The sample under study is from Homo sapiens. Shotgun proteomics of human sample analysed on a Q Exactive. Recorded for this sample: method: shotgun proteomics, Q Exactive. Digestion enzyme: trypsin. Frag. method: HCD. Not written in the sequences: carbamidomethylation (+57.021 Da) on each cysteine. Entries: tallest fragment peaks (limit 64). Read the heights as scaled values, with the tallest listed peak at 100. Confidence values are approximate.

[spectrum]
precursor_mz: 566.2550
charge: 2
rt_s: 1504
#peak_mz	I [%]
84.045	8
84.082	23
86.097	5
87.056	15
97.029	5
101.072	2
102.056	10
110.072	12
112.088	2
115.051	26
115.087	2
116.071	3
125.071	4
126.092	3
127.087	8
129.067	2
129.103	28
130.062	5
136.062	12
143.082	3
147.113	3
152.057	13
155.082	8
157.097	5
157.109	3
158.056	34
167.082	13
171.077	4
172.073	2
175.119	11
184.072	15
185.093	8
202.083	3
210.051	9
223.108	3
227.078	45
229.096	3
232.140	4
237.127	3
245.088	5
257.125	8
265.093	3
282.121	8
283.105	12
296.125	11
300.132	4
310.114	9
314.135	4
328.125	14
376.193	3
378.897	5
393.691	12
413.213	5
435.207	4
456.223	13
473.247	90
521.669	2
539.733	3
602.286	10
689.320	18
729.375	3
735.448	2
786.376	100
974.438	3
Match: (carb)-NSTPSEPGSGR (very strong, 99%)
Modifications: carbamylation on the N-terminus
Formula: C43H70N16O20
Calculated mass: 1130.4952 Da
Error: +0.2 ppm
From protein: Hepatoma-derived growth factor (HDGF, P51858)
Location: 198-208
Organism: Homo sapiens
Residues the ladder does not order: G8-S9
Ions assigned: 84.05 (imm E-H2O) | 87.06 (imm N) | 102.06 (imm E) | 112.09 (imm R-NH3) | 127.09 (int PG-CO) | 130.06 (a1) | 155.08 (int PG) | 157.10 (int PS-CO) | 157.11 (y1-H2O) | 158.06 (b1) | 167.08 (int PS-H2O) | 175.12 (y1) | 184.07 (int GSG-H2O) | 185.09 (int PS) | 202.08 (int GSG) | 227.08 (b2-H2O) | 232.14 (y2) | 237.13 (y5++) | 245.09 (b2) | 296.13 (int PSE-H2O) | 314.14 (int PSE) | 328.13 (b3-H2O) | 376.19 (y4) | 393.69 (y8++) | 435.21 (y9-H2O++) | 456.22 (y5-NH3) | 473.25 (y5) | 602.29 (y6) | 689.32 (y7) | 786.38 (y8)